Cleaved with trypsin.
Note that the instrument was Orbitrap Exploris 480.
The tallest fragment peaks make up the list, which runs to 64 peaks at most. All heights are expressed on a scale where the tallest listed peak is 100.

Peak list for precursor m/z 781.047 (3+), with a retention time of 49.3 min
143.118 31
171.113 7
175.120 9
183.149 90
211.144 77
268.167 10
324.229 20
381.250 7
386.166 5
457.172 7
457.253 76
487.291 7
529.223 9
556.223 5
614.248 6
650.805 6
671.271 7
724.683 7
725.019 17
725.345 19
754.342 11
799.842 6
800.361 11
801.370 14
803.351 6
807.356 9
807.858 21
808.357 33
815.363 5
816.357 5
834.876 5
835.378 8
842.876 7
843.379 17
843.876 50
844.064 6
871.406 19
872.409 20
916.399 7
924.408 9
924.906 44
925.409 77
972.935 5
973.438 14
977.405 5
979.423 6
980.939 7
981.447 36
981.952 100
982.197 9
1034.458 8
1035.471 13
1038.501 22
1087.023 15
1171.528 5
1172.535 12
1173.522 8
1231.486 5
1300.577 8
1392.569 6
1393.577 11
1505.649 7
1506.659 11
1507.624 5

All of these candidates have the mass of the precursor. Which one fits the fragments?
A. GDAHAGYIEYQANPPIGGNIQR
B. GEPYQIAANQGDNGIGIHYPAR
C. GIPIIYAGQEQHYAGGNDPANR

GIPIIYAGQEQHYAGGNDPANR, labeled C.

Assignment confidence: 99%
Peak assignments: 457.253: y4+ | 143.118: a2+ | 324.229: int IPI | 872.409: y9+ M+1 | 871.406: y9+ | 800.361: y8+ | 268.167: b3+ | 924.408: y17++ | 175.120: y1+ | 807.356: y15++ | 1034.458: y10+ | 487.291: int PIIY | 842.876: y16++ | 980.939: y18++ | 381.250: b4+ | 171.113: b2+ | 1171.528: y11+ | 386.166: int QEQ